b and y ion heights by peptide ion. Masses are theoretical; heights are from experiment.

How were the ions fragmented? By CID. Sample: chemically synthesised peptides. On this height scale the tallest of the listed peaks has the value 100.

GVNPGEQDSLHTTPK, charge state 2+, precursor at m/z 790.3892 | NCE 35
244.166 | 2 y2
271.140 | 1 b3
345.213 | 2 y3
368.193 | 1 b4
392.222 | 1 y7++
425.214 | 1 b5
446.261 | 3 y4
449.735 | 1 y8++
554.257 | 2 b6
567.762 | 1 b11++
578.286 | 1 y10++
583.320 | 5 y5
606.796 | 4 y11++
655.323 | 100 y12++
668.810 | 1 b13++
682.315 | 2 b7
696.404 | 2 y6
712.344 | 34 y13++
717.336 | 1 b14++
761.878 | 1 y14++
783.436 | 5 y7
797.342 | 1 b8
884.374 | 1 b9
898.463 | 4 y8
997.458 | 2 b10
1026.521 | 7 y9
1134.517 | 4 b11
1155.564 | 2 y10
1212.585 | 2 y11
1235.565 | 4 b12
1309.638 | 11 y12
1336.613 | 5 b13
1423.681 | 1 y13
1433.666 | 1 b14

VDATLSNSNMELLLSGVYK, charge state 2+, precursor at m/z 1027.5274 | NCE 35
310.176 | 8 y2
387.187 | 3 b4
409.245 | 3 y3
466.266 | 24 y4
500.271 | 11 b5
511.300 | 1 y9++
553.298 | 66 y5
587.304 | 3 b6
666.382 | 71 y6
677.358 | 1 y12++
701.346 | 5 b7
734.379 | 1 y13++
777.895 | 4 y14++
779.466 | 51 y7
788.378 | 6 b8
834.437 | 7 y15++
892.550 | 32 y8
902.421 | 6 b9
977.993 | 1 y18++
1021.593 | 6 y9
1033.462 | 2 b10
1152.633 | 21 y10
1162.505 | 9 b11
1266.676 | 32 y11
1275.589 | 11 b12
1353.708 | 49 y12
1388.673 | 18 b13
1467.751 | 48 y13
1501.757 | 17 b14
1554.783 | 100 y14
1588.789 | 7 b15
1667.867 | 17 y15
1744.879 | 10 b17
1768.915 | 1 y16
1839.952 | 1 y17
1907.942 | 3 b18

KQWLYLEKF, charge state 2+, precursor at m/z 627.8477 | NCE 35
257.161 | 9 b2
268.658 | 1 y4++
278.666 | 1 b4++
294.181 | 25 y2
360.197 | 1 b5++
423.224 | 16 y3
443.240 | 4 b3
481.261 | 9 b7++
499.771 | 2 y7++
536.308 | 35 y4
545.308 | 18 b8++
556.324 | 35 b4
699.371 | 28 y5
719.388 | 36 b5
812.455 | 24 y6
832.472 | 42 b6
961.514 | 100 b7
998.535 | 56 y7
1089.609 | 17 b8
1126.593 | 50 y8

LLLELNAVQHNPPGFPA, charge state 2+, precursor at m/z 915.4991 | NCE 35
334.176 | 2 y3
340.259 | 1 b3
391.198 | 1 y4
469.302 | 1 b4
488.250 | 7 y5
532.270 | 1 y10++
566.330 | 1 b10++
567.788 | 1 y11++
582.386 | 1 b5
585.303 | 30 y6
623.351 | 5 b11++
624.810 | 1 y12++
671.878 | 3 b12++
681.352 | 1 y13++
696.429 | 1 b6
699.346 | 3 y7
720.404 | 1 b13++
745.873 | 1 y14++
748.915 | 12 b14++
767.466 | 4 b7
802.415 | 2 y15++
822.449 | 100 b15++
836.405 | 7 y8
866.535 | 4 b8
870.975 | 2 b16++
964.464 | 4 y9
994.593 | 4 b9
1063.532 | 4 y10
1131.652 | 4 b10
1134.569 | 3 y11
1245.695 | 35 b11
1248.612 | 3 y12
1342.748 | 10 b12
1361.696 | 1 y13
1490.739 | 1 y14
1496.822 | 3 b14
1603.823 | 1 y15
1643.890 | 20 b15

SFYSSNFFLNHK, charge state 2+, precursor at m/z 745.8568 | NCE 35
235.108 | 8 b2
284.172 | 5 y2
398.171 | 23 b3
398.215 | 23 y3
460.243 | 2 y7++
485.203 | 5 b4
503.759 | 6 y8++
511.299 | 19 y4
547.275 | 19 y9++
572.235 | 1 b5
628.807 | 100 y10++
658.367 | 31 y5
672.804 | 1 b11++
686.278 | 3 b6
702.341 | 7 y11++
805.436 | 25 y6
833.346 | 9 b7
919.478 | 26 y7
980.415 | 4 b8
1006.510 | 39 y8
1093.499 | 64 b9
1093.542 | 64 y9
1207.542 | 4 b10
1256.606 | 28 y10
1344.601 | 8 b11
1403.674 | 1 y11